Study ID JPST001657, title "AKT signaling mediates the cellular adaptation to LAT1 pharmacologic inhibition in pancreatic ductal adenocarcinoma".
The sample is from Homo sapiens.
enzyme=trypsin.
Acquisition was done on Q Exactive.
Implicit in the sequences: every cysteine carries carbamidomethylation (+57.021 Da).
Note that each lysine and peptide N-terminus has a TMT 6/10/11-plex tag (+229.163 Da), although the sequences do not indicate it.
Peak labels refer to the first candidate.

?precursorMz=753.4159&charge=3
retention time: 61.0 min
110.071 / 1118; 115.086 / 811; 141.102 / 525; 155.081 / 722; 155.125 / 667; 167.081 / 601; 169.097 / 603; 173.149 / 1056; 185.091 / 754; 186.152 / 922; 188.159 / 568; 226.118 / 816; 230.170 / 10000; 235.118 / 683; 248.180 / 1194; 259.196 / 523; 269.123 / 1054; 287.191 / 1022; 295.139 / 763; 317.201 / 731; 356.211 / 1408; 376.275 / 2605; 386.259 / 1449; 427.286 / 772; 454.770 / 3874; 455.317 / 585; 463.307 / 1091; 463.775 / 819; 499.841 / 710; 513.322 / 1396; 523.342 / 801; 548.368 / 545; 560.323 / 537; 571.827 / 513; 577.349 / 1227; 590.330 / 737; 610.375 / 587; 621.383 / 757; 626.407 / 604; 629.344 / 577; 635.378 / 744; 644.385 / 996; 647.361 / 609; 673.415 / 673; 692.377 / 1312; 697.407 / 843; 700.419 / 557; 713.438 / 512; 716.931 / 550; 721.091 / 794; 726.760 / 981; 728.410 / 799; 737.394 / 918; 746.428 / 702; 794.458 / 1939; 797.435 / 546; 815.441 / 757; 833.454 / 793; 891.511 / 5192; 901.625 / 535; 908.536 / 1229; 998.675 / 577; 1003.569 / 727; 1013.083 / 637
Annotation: 376.275 = y1; 523.342 = y2; 610.375 = y3; 697.407 = y4; 794.458 = y5; 891.511 = y6; 673.415 = y8++; 287.191 = b1; 560.323 = b4; 647.361 = b5; 746.428 = b6; 797.435 = y10-H2O++; 356.211 = b2-H2O; 629.344 = b5-H2O; 728.410 = b6-H2O; 815.441 = b7-H3PO4; 635.378 = b9-H3PO4++; 259.196 = a1; 230.170 = cleaved tag
Interpretation: GSVSSVS[+79.9663]PKPPSSFK
P(correct): 0.80
Next best: GSVSS[+79.9663]VSPKPPSSFK (0.15)
Source protein: Denticleless protein homolog (DTL, Q9NZJ0); Taxon: Homo sapiens; Neutral mass: 2257.226 Da